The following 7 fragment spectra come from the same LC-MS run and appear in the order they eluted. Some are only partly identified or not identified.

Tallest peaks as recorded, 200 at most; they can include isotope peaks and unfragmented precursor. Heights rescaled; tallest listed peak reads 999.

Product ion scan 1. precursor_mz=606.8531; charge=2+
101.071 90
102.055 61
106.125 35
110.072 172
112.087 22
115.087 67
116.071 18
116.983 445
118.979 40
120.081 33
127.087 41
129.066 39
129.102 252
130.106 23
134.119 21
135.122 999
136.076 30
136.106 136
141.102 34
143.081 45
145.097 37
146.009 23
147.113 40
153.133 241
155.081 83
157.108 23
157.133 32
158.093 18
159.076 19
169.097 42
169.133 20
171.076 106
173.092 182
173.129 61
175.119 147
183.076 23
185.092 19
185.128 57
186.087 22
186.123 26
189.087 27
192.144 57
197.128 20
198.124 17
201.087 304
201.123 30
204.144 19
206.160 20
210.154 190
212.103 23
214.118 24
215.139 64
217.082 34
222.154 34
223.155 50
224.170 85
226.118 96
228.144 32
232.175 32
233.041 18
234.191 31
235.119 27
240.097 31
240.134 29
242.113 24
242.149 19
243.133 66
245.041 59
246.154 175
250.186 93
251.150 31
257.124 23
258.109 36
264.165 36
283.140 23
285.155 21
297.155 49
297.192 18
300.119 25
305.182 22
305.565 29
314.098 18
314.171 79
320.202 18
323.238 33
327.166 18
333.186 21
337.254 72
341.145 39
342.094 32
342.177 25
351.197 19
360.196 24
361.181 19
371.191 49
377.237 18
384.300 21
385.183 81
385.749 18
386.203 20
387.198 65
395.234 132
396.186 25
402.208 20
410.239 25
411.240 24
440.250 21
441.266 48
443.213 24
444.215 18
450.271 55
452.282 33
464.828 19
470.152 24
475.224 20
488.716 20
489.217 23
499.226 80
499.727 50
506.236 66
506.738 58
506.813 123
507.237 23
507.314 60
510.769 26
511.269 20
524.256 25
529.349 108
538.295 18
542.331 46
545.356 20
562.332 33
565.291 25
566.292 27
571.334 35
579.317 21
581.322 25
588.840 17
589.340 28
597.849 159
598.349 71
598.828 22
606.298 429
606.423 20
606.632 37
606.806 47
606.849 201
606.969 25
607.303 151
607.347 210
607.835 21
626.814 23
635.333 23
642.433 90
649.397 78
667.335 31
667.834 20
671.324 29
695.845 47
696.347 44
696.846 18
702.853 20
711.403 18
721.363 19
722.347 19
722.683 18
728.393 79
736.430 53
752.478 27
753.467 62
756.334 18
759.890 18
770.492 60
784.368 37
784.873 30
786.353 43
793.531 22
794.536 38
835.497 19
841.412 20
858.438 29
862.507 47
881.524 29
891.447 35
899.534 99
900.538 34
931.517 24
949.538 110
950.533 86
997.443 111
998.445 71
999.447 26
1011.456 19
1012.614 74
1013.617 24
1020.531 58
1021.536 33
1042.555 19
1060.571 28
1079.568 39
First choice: EK[+6.0201]SK[+6.0201]FEDLAK[+6.0201], secure, 99%
Peak annotations:
| m/z | ion |
|---|---|
| 102.055 | a1 |
| 120.081 | imm F |
| 135.122 | y1-H2O |
| 136.106 | y1-NH3 |
| 153.133 | y1 |
| 206.160 | y2-H2O |
| 224.170 | y2 |
| 246.154 | b2-H2O |
| 264.165 | b2 |
| 333.186 | b3-H2O |
| 337.254 | y3 |
| 351.197 | b3 |
| 452.282 | y4 |
| 542.331 | y9++ |
| 581.322 | y5 |
| 597.849 | precursor-H2O++ |
| 598.349 | precursor-H2O++ iso1 |
| 606.849 | precursor++ |
| 607.347 | precursor++ iso1 |
| 728.393 | y6 |
| 858.438 | b7-H2O |
| 862.507 | y7 |
| 949.538 | y8 |
| 1042.555 | b9-H2O |
| 1060.571 | b9 |

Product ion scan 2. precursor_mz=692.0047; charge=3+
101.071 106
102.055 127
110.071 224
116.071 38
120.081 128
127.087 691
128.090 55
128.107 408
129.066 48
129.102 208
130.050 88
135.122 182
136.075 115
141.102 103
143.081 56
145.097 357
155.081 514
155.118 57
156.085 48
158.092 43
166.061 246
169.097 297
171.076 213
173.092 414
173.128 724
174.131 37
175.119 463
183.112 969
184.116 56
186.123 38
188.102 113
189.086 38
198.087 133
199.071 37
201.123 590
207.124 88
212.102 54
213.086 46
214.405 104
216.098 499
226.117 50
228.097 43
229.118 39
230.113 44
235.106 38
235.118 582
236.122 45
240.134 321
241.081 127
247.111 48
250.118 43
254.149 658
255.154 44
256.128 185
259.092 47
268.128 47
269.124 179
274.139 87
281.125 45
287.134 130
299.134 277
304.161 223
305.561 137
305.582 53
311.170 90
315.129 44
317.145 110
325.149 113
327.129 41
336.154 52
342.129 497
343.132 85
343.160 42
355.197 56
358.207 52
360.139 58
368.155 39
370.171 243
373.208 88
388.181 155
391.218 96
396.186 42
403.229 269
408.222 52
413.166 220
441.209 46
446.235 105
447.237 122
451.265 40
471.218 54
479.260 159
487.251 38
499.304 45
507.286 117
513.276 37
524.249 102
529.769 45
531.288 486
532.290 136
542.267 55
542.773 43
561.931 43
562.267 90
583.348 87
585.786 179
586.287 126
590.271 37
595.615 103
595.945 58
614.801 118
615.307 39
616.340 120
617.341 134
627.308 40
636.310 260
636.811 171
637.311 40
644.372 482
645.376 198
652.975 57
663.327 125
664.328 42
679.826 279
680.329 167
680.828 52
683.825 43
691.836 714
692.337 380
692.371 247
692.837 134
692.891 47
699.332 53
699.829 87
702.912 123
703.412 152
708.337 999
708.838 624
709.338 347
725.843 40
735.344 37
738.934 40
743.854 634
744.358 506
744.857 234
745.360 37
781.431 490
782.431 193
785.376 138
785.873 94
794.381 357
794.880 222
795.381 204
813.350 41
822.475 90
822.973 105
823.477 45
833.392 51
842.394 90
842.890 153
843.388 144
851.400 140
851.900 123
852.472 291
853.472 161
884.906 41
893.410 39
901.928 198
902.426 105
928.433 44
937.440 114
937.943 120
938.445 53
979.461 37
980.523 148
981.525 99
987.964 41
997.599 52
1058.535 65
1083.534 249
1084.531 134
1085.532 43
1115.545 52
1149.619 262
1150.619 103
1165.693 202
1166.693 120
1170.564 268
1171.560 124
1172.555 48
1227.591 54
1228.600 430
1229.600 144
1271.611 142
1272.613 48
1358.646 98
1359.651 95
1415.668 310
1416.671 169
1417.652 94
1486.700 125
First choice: VTATNTAGSTSCQAHLQVER, secure, 99%
Peak annotations:
| m/z | ion |
|---|---|
| 101.071 | imm Q |
| 102.055 | imm E |
| 110.071 | imm H |
| 129.066 | int(AG) |
| 145.097 | int(TA-CO) |
| 155.081 | int(TA-H2O) |
| 156.085 | int(TA-H2O) iso1 |
| 158.092 | y1-NH3 |
| 171.076 | int(ST-H2O) |
| 173.092 | int(TA) |
| 173.128 | a2 |
| 174.131 | a2 iso1 |
| 175.119 | y1 |
| 183.112 | b2-H2O |
| 184.116 | b2-H2O iso1 |
| 188.102 | int(TN-CO) |
| 189.086 | int(ST) |
| 198.087 | int(TN-H2O) |
| 201.123 | b2 |
| 212.102 | int(TAG-H2O) |
| 216.098 | int(TN) |
| 229.118 | int(VE) |
| 230.113 | int(TAG) |
| 254.149 | b3-H2O |
| 255.154 | b3-H2O iso1 |
| 256.128 | int(TAT-H2O) |
| 274.139 | int(TAT) |
| 287.134 | y2-NH3 |
| 299.134 | int(TNT-H2O) |
| 304.161 | y2 |
| 317.145 | int(TNT) |
| 355.197 | b4-H2O |
| 373.208 | b4 |
| 388.181 | int(TATN) |
| 391.218 | y6++ |
| 403.229 | y3 |
| 487.251 | b5 |
| 513.276 | y4-H2O |
| 531.288 | y4 |
| 532.290 | y4 iso1 |
| 542.267 | y9++ |
| 542.773 | y9++ iso1 |
| 585.786 | y10++ |
| 586.287 | y10++ iso1 |
| 627.308 | y11-H2O++ |
| 636.310 | y11++ |
| 636.811 | y11++ iso1 |
| 637.311 | y11++ iso2 |
| 644.372 | y5 |
| 645.376 | y5 iso1 |
| 679.826 | y12++ |
| 680.329 | y12++ iso1 |
| 680.828 | y12++ iso2 |
| 699.332 | b8-NH3 |
| 699.829 | y13-NH3++ |
| 708.337 | y13++ |
| 708.838 | y13++ iso1 |
| 709.338 | y13++ iso2 |
| 735.344 | y14-NH3++ |
| 743.854 | y14++ |
| 744.358 | y14++ iso1 |
| 744.857 | y14++ iso2 |
| 745.360 | y14++ iso3 |
| 781.431 | y6 |
| 782.431 | y6 iso1 |
| 785.376 | b9-H2O |
| 794.381 | y15++ |
| 794.880 | y15++ iso1 |
| 795.381 | y15++ iso2 |
| 842.394 | y16-H2O++ |
| 842.890 | y16-NH3++ |
| 843.388 | y16-NH3++ iso1 |
| 851.400 | y16++ |
| 851.900 | y16++ iso1 |
| 852.472 | y7 |
| 853.472 | y7 iso1 |
| 893.410 | y17-NH3++ |
| 901.928 | y17++ |
| 902.426 | y17++ iso1 |
| 928.433 | y18-H2O++ |
| 937.440 | y18++ |
| 937.943 | y18++ iso1 |
| 938.445 | y18++ iso2 |
| 979.461 | y19-NH3++ |
| 980.523 | y8 |
| 981.525 | y8 iso1 |
| 987.964 | y19++ |
| 1083.534 | y9 |
| 1084.531 | y9 iso1 |
| 1085.532 | y9 iso2 |
| 1170.564 | y10 |
| 1171.560 | y10 iso1 |
| 1172.555 | y10 iso2 |
| 1271.611 | y11 |
| 1272.613 | y11 iso1 |
| 1358.646 | y12 |
| 1359.651 | y12 iso1 |
| 1415.668 | y13 |
| 1416.671 | y13 iso1 |
| 1486.700 | y14 |

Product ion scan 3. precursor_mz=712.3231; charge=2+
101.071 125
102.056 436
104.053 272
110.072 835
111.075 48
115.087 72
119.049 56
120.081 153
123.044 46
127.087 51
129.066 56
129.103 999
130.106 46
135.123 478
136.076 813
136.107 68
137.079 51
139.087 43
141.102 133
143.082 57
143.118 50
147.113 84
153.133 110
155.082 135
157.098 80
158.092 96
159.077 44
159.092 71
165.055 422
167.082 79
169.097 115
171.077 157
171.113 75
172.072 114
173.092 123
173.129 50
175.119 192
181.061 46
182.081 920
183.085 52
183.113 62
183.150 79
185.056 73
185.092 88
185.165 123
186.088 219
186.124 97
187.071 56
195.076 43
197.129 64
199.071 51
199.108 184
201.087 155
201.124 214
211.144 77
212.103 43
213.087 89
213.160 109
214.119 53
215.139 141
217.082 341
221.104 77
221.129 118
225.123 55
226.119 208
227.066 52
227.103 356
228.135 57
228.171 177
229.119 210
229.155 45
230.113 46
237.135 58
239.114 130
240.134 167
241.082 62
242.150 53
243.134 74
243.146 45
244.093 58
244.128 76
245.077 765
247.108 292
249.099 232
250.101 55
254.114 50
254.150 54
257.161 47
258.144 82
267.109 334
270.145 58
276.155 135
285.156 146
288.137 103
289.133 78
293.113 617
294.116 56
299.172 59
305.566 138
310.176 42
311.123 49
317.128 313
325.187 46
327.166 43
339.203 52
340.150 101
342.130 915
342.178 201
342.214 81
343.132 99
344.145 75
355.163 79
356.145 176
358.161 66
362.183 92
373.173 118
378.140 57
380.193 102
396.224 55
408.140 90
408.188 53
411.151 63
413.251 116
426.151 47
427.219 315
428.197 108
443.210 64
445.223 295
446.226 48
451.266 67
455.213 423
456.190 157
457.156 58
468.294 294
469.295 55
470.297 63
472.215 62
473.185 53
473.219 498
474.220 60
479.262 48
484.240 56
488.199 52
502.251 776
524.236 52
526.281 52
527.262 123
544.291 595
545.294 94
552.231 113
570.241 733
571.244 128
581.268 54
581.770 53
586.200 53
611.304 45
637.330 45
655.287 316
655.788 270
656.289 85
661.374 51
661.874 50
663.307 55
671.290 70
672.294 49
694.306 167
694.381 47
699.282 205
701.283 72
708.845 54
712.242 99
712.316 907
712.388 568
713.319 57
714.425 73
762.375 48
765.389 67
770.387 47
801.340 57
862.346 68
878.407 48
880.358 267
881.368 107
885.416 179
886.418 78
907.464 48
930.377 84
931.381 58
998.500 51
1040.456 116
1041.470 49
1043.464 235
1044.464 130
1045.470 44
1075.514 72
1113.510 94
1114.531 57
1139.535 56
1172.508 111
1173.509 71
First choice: VKNAMPEDIDEY, secure, 99%
Specificity: one end was not made by the enzyme
Peak annotations:
| m/z | ion |
|---|---|
| 102.056 | imm E |
| 104.053 | imm M |
| 136.076 | imm Y |
| 137.079 | imm Y iso1 |
| 182.081 | y1 |
| 183.085 | y1 iso1 |
| 211.144 | b2-NH3 |
| 228.171 | b2 |
| 293.113 | y2-H2O |
| 294.116 | y2-H2O iso1 |
| 311.123 | y2 |
| 325.187 | b3-NH3 |
| 342.214 | b3 |
| 396.224 | b4-NH3 |
| 408.140 | y3-H2O |
| 413.251 | b4 |
| 426.151 | y3 |
| 443.210 | b8++ |
| 526.281 | b5-H2O |
| 527.262 | b5-NH3 |
| 544.291 | b5 |
| 545.294 | b5 iso1 |
| 770.387 | b7 |
| 862.346 | y7-H2O |
| 880.358 | y7 |
| 881.368 | y7 iso1 |
| 885.416 | b8 |
| 886.418 | b8 iso1 |
| 998.500 | b9 |

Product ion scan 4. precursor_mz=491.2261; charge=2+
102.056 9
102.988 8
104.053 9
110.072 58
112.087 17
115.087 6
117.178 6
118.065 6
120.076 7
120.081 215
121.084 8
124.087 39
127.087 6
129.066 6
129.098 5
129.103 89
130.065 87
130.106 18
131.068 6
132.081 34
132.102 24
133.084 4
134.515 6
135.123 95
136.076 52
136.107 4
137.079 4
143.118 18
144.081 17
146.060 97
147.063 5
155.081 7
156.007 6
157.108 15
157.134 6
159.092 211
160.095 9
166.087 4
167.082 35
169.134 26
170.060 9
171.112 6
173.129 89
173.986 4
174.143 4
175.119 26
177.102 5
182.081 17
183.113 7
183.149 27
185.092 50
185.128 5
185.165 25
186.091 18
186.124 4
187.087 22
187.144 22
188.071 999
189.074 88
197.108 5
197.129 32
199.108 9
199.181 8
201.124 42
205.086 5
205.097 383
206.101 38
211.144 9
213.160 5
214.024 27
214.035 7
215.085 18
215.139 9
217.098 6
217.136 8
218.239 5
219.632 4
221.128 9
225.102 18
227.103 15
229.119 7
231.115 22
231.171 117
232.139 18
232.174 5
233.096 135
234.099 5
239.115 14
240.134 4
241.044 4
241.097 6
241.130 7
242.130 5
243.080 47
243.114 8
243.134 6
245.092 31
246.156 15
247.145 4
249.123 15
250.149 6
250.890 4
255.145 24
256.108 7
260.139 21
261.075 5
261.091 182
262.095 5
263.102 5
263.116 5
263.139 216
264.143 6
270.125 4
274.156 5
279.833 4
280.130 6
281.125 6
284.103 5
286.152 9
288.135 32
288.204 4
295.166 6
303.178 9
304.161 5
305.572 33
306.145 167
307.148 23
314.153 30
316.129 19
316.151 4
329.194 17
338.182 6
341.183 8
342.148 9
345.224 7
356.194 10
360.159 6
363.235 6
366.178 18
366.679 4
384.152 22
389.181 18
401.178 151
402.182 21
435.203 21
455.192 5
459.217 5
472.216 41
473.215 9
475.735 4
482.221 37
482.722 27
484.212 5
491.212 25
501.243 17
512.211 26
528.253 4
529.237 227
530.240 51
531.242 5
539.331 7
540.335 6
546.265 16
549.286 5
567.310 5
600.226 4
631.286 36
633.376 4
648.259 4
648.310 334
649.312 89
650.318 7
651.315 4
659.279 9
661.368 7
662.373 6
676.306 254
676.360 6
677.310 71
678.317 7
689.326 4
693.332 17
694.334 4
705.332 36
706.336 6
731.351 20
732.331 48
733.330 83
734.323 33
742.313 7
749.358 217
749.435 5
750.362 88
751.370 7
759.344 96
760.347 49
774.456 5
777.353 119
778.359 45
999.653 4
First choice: REDAGFTW, secure, 99%
Specificity: one end was not made by the enzyme
Peak annotations:
| m/z | ion |
|---|---|
| 102.056 | imm E |
| 112.087 | imm R-NH3 |
| 120.081 | imm F |
| 121.084 | imm F iso1 |
| 159.092 | imm W |
| 160.095 | imm W iso1 |
| 187.087 | y1-H2O |
| 205.097 | y1 |
| 206.101 | y1 iso1 |
| 286.152 | b2 |
| 288.135 | y2-H2O |
| 306.145 | y2 |
| 307.148 | y2 iso1 |
| 384.152 | b3-NH3 |
| 389.181 | b7++ |
| 401.178 | b3 |
| 402.182 | b3 iso1 |
| 435.203 | y3-H2O |
| 455.192 | b4-NH3 |
| 472.216 | b4 |
| 473.215 | b4 iso1 |
| 482.221 | precursor-H2O++ |
| 482.722 | precursor-H2O++ iso1 |
| 501.243 | a5 |
| 512.211 | b5-NH3 |
| 529.237 | b5 |
| 530.240 | b5 iso1 |
| 531.242 | b5 iso2 |
| 648.310 | a6 |
| 649.312 | a6 iso1 |
| 650.318 | a6 iso2 |
| 659.279 | b6-NH3 |
| 676.306 | b6 |
| 677.310 | b6 iso1 |
| 678.317 | b6 iso2 |
| 749.358 | a7 |
| 750.362 | a7 iso1 |
| 751.370 | a7 iso2 |
| 759.344 | b7-H2O |
| 760.347 | b7-H2O iso1 |
| 777.353 | b7 |
| 778.359 | b7 iso1 |

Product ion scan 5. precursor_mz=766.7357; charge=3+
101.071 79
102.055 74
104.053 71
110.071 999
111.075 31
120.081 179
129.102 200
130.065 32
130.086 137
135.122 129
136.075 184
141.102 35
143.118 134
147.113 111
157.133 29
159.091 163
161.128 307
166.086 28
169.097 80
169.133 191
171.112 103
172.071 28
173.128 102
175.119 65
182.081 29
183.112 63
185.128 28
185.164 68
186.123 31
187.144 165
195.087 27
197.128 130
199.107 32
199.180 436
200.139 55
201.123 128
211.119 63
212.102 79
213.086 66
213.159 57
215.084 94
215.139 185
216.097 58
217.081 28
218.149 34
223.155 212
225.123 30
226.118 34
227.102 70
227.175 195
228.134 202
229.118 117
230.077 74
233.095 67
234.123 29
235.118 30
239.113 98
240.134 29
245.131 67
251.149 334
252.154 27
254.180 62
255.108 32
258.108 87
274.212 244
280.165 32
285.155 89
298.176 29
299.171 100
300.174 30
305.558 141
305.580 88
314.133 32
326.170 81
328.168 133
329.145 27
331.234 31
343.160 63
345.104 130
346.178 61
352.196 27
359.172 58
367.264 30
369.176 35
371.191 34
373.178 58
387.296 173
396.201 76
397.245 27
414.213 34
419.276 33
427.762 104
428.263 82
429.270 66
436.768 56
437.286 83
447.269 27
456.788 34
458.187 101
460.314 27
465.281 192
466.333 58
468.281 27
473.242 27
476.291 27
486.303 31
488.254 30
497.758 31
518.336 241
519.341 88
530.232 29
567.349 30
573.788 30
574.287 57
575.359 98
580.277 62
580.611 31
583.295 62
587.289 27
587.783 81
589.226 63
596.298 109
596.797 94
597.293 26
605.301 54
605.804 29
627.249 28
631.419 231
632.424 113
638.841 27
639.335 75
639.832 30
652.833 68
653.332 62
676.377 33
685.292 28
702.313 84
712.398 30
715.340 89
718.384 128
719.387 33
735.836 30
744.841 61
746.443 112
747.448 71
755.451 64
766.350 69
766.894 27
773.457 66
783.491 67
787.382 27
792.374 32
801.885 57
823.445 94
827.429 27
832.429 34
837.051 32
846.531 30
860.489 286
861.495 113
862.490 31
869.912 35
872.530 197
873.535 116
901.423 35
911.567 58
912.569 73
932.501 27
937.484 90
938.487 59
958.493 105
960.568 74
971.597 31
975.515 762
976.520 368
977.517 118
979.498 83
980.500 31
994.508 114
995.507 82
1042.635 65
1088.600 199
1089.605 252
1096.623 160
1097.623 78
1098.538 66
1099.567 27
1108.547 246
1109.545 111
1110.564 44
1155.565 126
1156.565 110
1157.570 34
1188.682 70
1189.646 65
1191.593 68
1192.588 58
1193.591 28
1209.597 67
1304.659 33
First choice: ISMDPKFRDTIVVNAGETFR as its M+2 isotope, outside chance, 25%
Peak annotations:
| m/z | ion |
|---|---|
| 102.055 | imm E |
| 104.053 | imm M |
| 120.081 | imm F |
| 173.128 | a2 |
| 175.119 | y1 |
| 183.112 | b2-H2O |
| 201.123 | b2 |
| 488.254 | b8++ |
| 587.289 | b10-H2O++ |
| 587.783 | b10-NH3++ |
| 596.298 | b10++ |
| 596.797 | b10++ iso1 |
| 597.293 | b10++ iso2 |
| 652.833 | b11++ |
| 653.332 | b11++ iso1 |
| 937.484 | b17++ |
| 958.493 | b8-NH3 |
| 975.515 | b8 |
| 976.520 | b8 iso1 |
| 977.517 | b8 iso2 |
| 979.498 | b18-NH3++ |
| 1088.600 | y10-NH3 |
| 1089.605 | y10-NH3 iso1 |
| 1189.646 | y11-NH3 |
| 1191.593 | b10 |
| 1192.588 | b10 iso1 |
| 1193.591 | b10 iso2 |
| 1304.659 | b11 |

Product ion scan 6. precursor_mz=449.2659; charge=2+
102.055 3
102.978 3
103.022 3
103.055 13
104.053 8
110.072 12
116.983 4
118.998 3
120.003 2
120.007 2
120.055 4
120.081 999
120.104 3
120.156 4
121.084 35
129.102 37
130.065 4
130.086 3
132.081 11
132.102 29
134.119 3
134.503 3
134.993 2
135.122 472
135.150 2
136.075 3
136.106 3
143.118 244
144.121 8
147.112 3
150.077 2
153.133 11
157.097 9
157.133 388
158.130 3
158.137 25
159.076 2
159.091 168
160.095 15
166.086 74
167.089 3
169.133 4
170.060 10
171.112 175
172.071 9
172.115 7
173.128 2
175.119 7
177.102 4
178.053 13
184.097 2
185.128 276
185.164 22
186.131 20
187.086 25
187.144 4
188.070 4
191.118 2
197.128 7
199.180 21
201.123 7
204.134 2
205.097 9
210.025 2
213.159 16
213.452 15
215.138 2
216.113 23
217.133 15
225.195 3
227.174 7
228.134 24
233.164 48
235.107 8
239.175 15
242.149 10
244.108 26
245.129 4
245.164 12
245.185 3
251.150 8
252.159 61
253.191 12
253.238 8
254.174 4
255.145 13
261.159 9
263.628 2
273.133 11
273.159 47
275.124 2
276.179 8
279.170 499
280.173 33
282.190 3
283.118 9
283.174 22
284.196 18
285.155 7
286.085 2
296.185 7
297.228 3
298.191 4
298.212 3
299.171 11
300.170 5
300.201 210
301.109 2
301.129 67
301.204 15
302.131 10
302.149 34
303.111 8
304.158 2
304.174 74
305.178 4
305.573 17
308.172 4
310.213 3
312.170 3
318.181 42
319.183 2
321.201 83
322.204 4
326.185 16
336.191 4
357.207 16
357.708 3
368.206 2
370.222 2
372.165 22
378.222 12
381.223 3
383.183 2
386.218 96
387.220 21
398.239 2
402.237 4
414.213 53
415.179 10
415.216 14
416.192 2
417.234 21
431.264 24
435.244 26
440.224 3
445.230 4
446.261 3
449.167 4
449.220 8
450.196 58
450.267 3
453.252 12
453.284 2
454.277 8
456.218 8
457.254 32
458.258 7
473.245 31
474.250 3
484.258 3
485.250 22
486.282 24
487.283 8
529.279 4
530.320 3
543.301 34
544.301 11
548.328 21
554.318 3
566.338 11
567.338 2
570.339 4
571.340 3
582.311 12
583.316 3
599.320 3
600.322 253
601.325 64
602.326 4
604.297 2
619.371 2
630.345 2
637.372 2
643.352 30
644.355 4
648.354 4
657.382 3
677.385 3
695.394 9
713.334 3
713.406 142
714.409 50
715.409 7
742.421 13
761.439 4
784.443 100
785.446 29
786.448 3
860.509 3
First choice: IAIHYFK[+6.0201], secure, 98%
Peak annotations:
| m/z | ion |
|---|---|
| 110.072 | imm H |
| 120.081 | imm F |
| 121.084 | imm F iso1 |
| 135.122 | y1-H2O |
| 136.075 | imm Y |
| 136.106 | y1-NH3 |
| 153.133 | y1 |
| 157.133 | a2 |
| 158.137 | a2 iso1 |
| 185.128 | b2 |
| 186.131 | b2 iso1 |
| 251.150 | int(IH) |
| 273.133 | int(HY-CO) |
| 282.190 | y2-H2O |
| 283.174 | y2-NH3 |
| 298.212 | b3 |
| 300.201 | y2 |
| 301.129 | int(HY) |
| 301.204 | y2 iso1 |
| 302.131 | int(HY) iso1 |
| 357.207 | y5++ |
| 357.708 | y5++ iso1 |
| 414.213 | int(IHY) |
| 415.216 | int(IHY) iso1 |
| 485.250 | int(AIHY) |
| 582.311 | y4-H2O |
| 583.316 | y4-H2O iso1 |
| 600.322 | y4 |
| 601.325 | y4 iso1 |
| 602.326 | y4 iso2 |
| 713.406 | y5 |
| 714.409 | y5 iso1 |
| 715.409 | y5 iso2 |
| 784.443 | y6 |
| 785.446 | y6 iso1 |
| 786.448 | y6 iso2 |

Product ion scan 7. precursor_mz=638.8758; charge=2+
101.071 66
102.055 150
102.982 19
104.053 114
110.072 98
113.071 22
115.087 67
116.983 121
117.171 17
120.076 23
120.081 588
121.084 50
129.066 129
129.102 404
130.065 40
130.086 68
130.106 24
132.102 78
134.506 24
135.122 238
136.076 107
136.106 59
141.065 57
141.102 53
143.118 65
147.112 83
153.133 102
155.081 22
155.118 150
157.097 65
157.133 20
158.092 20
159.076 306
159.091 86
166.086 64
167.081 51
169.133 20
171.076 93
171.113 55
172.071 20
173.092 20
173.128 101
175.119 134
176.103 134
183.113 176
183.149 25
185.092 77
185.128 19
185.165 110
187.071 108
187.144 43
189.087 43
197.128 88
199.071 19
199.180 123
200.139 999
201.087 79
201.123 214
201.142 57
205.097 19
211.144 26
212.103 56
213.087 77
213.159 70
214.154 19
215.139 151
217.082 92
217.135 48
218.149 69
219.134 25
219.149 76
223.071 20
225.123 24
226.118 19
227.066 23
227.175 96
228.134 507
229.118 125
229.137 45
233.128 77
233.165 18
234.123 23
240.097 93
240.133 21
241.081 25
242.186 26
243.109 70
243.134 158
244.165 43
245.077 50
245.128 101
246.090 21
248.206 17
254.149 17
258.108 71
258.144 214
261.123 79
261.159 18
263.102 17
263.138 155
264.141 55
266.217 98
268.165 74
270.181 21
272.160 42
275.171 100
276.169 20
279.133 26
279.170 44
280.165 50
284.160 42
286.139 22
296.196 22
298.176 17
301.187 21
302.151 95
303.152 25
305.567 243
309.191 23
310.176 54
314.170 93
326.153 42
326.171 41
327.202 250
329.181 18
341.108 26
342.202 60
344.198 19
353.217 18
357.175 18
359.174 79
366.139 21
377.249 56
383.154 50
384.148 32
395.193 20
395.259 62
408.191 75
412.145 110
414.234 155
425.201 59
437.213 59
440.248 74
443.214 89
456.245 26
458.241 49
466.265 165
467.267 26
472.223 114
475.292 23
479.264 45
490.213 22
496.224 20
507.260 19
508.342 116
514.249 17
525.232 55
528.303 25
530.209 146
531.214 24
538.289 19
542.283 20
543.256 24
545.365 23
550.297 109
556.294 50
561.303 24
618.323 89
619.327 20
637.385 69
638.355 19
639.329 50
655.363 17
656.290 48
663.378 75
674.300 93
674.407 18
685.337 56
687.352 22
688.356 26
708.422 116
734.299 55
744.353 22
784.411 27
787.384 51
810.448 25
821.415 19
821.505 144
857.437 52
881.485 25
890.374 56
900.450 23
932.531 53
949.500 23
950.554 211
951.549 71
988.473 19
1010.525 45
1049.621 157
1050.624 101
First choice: NLVELAELELK[+6.0201], secure, 99%
Peak annotations:
| m/z | ion |
|---|---|
| 102.055 | imm E |
| 135.122 | y1-H2O |
| 136.106 | y1-NH3 |
| 153.133 | y1 |
| 200.139 | a2 |
| 201.142 | a2 iso1 |
| 228.134 | b2 |
| 229.137 | b2 iso1 |
| 248.206 | y2-H2O |
| 266.217 | y2 |
| 309.191 | b3-H2O |
| 310.176 | b3-NH3 |
| 314.170 | int(ELA) |
| 327.202 | b3 |
| 342.202 | int(LVE) |
| 377.249 | y3-H2O |
| 395.259 | y3 |
| 443.214 | int(ELAE) |
| 456.245 | b4 |
| 508.342 | y4 |
| 708.422 | y6 |
| 821.505 | y7 |
| 932.531 | y8-H2O |
| 950.554 | y8 |
| 951.549 | y8 iso1 |
| 1049.621 | y9 |
| 1050.624 | y9 iso1 |

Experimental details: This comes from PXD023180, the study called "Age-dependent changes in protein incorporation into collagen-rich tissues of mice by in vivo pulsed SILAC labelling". The sample analysed here came from Mus musculus. Conditions of this sample: treatment: pulsed SILAC heavy lysine diet. Digestion was done with trypsin. Fragmentation mode: HCD.